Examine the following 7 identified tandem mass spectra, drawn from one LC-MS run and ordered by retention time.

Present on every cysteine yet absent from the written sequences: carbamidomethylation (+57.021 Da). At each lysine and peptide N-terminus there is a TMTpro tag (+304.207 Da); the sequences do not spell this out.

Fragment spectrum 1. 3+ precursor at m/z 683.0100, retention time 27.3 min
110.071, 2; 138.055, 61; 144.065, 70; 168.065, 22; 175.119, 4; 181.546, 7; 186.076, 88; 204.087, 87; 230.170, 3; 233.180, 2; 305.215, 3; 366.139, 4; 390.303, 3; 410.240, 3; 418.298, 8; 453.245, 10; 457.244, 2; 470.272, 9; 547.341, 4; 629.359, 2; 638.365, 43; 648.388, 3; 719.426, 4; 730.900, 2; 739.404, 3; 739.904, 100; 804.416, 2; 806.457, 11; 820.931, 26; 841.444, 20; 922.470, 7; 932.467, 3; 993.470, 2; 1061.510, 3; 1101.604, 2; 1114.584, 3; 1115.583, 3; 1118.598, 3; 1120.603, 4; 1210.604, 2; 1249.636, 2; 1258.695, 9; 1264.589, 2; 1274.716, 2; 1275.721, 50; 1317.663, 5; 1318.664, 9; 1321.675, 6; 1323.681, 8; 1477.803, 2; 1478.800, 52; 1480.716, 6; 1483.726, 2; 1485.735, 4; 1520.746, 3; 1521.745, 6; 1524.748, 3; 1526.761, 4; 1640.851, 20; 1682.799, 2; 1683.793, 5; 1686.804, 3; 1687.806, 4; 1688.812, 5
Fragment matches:
138.055	ox HexNAc fragment
144.065	ox HexNAc fragment
168.065	ox HexNAc-2H2O
175.119	y1
186.076	ox HexNAc-H2O
204.087	ox HexNAc
305.215	intact tag
366.139	ox HexHexNAc
390.303	a1
418.298	b1
453.245	y4-NH3
470.272	y4
547.341	b2
638.365	Y0²⁺
648.388	b3
719.426	b4
739.904	Y1²⁺
806.457	b5
1101.604	b8
1275.721	Y0
1478.800	Y1
Proposed peptide: LETASPPTR with O-linked sugar of composition HexNAc3Hex1 (+771.291 Da); the site is not settled
Reliability: 90%

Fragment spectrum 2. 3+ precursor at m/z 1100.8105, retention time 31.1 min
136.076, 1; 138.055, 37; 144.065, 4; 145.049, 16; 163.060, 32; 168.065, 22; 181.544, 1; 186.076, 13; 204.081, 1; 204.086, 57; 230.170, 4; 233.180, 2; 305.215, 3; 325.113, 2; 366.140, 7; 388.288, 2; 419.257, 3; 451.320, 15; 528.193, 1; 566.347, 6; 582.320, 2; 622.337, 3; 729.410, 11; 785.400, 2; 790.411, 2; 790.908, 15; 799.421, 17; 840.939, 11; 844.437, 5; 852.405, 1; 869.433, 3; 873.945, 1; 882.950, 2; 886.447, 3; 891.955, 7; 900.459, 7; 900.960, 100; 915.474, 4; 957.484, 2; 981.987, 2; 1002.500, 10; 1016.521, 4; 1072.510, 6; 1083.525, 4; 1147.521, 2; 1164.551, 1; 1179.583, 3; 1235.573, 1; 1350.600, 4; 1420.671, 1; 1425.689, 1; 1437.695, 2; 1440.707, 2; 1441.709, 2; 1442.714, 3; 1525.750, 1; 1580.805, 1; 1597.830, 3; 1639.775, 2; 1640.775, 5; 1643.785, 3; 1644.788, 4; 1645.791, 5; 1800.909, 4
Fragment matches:
136.076	Y immonium
138.055	ox HexNAc fragment
144.065	ox HexNAc fragment
168.065	ox HexNAc-2H2O
186.076	ox HexNAc-H2O
204.086	ox HexNAc
305.215	intact tag
366.140	ox HexHexNAc
419.257	b1
451.320	y1
528.193	ox Hex2HexNAc
566.347	y2
582.320	b2
729.410	y3
799.421	Y0²⁺
844.437	y4
852.405	b5-NH3
869.433	b5
900.960	Y1²⁺
915.474	y5
1002.500	Y2²⁺
1016.521	y6
1083.525	Y3²⁺
1147.521	b7
1164.551	Y4²⁺
1179.583	y7
1597.830	Y0
1800.909	Y1
Proposed peptide: N[Glycan:HexNAc2Hex8]YTADYDK
Reliability: 90%

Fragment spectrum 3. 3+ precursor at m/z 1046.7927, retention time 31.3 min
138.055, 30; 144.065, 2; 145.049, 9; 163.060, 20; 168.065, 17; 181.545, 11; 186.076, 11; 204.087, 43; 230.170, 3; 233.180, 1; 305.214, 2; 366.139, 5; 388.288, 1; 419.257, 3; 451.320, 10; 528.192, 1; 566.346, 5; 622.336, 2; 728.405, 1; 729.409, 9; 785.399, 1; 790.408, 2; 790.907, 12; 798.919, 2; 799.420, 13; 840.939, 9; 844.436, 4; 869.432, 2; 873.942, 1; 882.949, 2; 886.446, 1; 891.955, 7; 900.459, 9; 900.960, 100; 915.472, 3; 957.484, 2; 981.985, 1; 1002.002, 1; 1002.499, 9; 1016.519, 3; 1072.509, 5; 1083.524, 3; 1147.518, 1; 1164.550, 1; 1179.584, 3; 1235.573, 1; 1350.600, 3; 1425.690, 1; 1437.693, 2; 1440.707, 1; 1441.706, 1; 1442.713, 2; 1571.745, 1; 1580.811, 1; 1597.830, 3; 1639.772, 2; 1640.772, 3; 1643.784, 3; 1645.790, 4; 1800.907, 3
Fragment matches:
138.055	ox HexNAc fragment
144.065	ox HexNAc fragment
168.065	ox HexNAc-2H2O
186.076	ox HexNAc-H2O
204.087	ox HexNAc
305.214	intact tag
366.139	ox HexHexNAc
419.257	b1
451.320	y1
528.192	ox Hex2HexNAc
566.346	y2
729.409	y3
799.420	Y0²⁺
844.436	y4
869.432	b5
900.960	Y1²⁺
915.472	y5
1002.499	Y2²⁺
1016.519	y6
1083.524	Y3²⁺
1147.518	b7
1164.550	Y4²⁺
1179.584	y7
1597.830	Y0
1800.907	Y1
Proposed peptide: N[Glycan:HexNAc2Hex7]YTADYDK
Reliability: 90%

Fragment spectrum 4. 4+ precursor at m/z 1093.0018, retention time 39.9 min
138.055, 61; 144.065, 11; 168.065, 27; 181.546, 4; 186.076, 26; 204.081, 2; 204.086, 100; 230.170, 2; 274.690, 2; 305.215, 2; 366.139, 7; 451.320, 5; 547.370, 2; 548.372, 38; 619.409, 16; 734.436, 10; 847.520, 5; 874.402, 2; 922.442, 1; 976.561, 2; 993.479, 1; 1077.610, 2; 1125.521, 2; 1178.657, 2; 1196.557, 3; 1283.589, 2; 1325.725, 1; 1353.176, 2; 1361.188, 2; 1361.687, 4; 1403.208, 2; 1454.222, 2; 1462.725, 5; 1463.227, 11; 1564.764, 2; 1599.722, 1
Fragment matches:
138.055	ox HexNAc fragment
144.065	ox HexNAc fragment
168.065	ox HexNAc-2H2O
186.076	ox HexNAc-H2O
204.086	ox HexNAc
274.690	y2²⁺
305.215	intact tag
366.139	ox HexHexNAc
451.320	y1
548.372	y2
619.409	y3
734.436	y4
847.520	y5
922.442	b6
976.561	y6
993.479	b7
1077.610	y7
1178.657	y8
1325.725	y9
1361.188	Y0²⁺
1361.687	Y0²⁺ M+1
1462.725	Y1²⁺
1463.227	Y1²⁺ M+1
Proposed peptide: GTNESEASSTQFTTEIDAPK carrying about 1648 Da of N-glycan of unsettled composition
Reliability: 90%

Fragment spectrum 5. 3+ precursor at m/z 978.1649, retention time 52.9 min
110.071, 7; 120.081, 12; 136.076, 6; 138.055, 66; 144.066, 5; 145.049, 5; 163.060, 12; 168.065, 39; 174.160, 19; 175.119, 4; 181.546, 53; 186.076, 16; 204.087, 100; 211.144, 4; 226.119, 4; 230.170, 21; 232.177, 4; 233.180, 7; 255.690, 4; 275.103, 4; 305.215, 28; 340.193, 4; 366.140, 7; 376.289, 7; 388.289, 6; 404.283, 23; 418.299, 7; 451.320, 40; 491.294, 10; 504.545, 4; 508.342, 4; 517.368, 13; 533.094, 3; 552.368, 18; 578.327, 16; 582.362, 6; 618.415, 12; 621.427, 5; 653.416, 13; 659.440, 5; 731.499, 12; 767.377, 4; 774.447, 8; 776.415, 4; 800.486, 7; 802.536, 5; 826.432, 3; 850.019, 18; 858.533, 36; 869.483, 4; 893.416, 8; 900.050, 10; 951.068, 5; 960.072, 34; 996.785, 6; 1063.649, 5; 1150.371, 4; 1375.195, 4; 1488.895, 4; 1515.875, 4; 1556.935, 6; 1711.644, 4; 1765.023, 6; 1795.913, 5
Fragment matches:
120.081	F immonium
138.055	ox HexNAc fragment
144.066	ox HexNAc fragment
168.065	ox HexNAc-2H2O
186.076	ox HexNAc-H2O
204.087	ox HexNAc
305.215	intact tag
366.140	ox HexHexNAc
376.289	a1
404.283	b1
451.320	y1
517.368	b2
552.368	y2
618.415	b3
653.416	y3
731.499	b4
800.486	y4
802.536	b5
858.533	Y0²⁺
960.072	Y1²⁺
1063.649	b7
Proposed peptide: VLTLAN[Glycan:HexNAc2Hex5]FTTK
Reliability: 90%

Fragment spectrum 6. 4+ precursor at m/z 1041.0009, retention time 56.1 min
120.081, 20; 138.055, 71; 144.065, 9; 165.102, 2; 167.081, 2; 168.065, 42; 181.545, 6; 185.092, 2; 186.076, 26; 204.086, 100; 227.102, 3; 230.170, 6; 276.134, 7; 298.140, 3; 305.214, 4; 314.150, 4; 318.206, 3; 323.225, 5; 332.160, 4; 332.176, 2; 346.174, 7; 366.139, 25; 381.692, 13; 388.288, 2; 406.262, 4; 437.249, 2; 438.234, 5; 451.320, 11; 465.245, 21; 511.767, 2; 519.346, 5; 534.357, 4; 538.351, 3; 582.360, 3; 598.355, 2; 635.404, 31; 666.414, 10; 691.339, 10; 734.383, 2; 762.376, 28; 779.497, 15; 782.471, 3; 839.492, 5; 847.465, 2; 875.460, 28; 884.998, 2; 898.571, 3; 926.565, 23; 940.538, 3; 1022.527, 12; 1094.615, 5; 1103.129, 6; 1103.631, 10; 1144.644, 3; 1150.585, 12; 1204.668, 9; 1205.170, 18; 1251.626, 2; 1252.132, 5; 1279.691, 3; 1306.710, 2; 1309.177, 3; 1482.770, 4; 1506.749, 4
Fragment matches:
120.081	F immonium
138.055	ox HexNAc fragment
144.065	ox HexNAc fragment
167.081	int PS-H2O
168.065	ox HexNAc-2H2O
185.092	int PS
186.076	ox HexNAc-H2O
204.086	ox HexNAc
305.214	intact tag
314.150	int FPS-H2O
318.206	y3²⁺
332.160	int FPS
366.139	ox HexHexNAc
406.262	b1
451.320	y1
519.346	b2
538.351	y2
635.404	y3
666.414	b3
779.497	b4
782.471	y4
839.492	y5
898.571	a5
926.565	b5
940.538	y6
1103.129	Y0²⁺
1103.631	Y0²⁺ M+1
1204.668	Y1²⁺
1205.170	Y1²⁺ M+1
1279.691	y9
Proposed peptide: TLFLFPNQTGFPSK carrying about 1956 Da of N-glycan of unsettled composition
Reliability: 90%

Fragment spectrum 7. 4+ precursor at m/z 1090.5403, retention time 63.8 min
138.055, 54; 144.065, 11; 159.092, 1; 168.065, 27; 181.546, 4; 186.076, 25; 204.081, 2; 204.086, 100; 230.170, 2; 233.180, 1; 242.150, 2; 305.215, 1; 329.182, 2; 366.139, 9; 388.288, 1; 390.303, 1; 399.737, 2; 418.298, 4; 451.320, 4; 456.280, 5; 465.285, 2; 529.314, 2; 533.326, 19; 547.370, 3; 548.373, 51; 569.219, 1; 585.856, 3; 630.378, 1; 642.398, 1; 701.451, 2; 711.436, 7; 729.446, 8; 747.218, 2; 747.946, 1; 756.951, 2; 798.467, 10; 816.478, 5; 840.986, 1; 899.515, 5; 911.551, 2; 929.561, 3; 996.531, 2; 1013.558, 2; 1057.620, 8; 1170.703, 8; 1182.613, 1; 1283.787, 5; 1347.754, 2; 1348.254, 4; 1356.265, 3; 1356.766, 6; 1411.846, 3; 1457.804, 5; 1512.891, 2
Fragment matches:
138.055	ox HexNAc fragment
144.065	ox HexNAc fragment
159.092	W immonium
168.065	ox HexNAc-2H2O
186.076	ox HexNAc-H2O
204.086	ox HexNAc
242.150	int LQ
305.215	intact tag
329.182	int SLQ
366.139	ox HexHexNAc
390.303	a1
399.737	y4²⁺
418.298	b1
451.320	y1
456.280	int ILQT
533.326	b2
548.373	y2
630.378	b3
701.451	a4
711.436	y3
729.446	b4
798.467	y4
816.478	b5
899.515	y5
911.551	b6-H2O
929.561	b6
996.531	y6-NH3
1013.558	y6
1057.620	b7
1170.703	b8
1182.613	y7-NH3
1283.787	b9
1356.265	Y0²⁺
1356.766	Y0²⁺ M+1
1411.846	b10
1457.804	Y1²⁺
1512.891	b11
Proposed peptide: LDPVSLQILQTWNTSYPK, glycosylated (about 1648 Da of glycan, composition uncertain)
Reliability: 90%

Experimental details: Sample organism: Mus musculus. Peptides were generated by digestion with trypsin. Fragmentation by HCD; spectra measured on Orbitrap Eclipse.